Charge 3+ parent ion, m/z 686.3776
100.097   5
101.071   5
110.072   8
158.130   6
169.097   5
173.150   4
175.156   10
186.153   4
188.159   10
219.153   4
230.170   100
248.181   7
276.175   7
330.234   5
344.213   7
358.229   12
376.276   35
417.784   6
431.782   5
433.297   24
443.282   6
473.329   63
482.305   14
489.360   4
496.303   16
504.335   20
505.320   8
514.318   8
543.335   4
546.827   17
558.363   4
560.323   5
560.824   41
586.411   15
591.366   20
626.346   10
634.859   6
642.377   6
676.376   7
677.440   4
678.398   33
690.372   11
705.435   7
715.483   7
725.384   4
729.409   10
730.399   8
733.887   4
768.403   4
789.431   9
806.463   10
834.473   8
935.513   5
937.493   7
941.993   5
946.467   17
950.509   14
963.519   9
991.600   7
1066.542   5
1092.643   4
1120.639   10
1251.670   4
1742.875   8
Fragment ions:
376.276 → y_1
433.297 → y_2
504.335 → y_3
591.366 → y_4
678.398 → y_5
806.463 → y_6
937.493 → y_7
1066.542 → y_8
358.229 → b_1
715.483 → b_2
431.782 → b_3^2
991.600 → b_4
496.303 → b_4^2
1120.639 → b_5
560.824 → b_5^2
1251.670 → b_6
626.346 → b_6^2
690.372 → b_7^2
733.887 → b_8^2
789.431 → y_6-17
768.403 → b_9-18^2
330.234 → a_1
1092.643 → a_5
101.071 → imm(Q)
230.170 → cleaved tag
Peptide call: (tmt)-QK(tmt)FEEMQSSAGK(tmt)
Confidence: 99%
PTMs: a TMT 6/10/11-plex tag on the N-terminus, a TMT 6/10/11-plex tag on K2 and a TMT 6/10/11-plex tag on K12; Elemental formula: C81[13C]12H152N19[15N]3O27S; Cleavages seen: 11 of 11; Organism: Danio rerio; Order taken from the database: none

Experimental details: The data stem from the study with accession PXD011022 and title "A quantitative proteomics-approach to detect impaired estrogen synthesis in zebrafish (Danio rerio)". Sample source (organism): Danio rerio. Digested with trypsin. What were the spectra measured on? Q Exactive.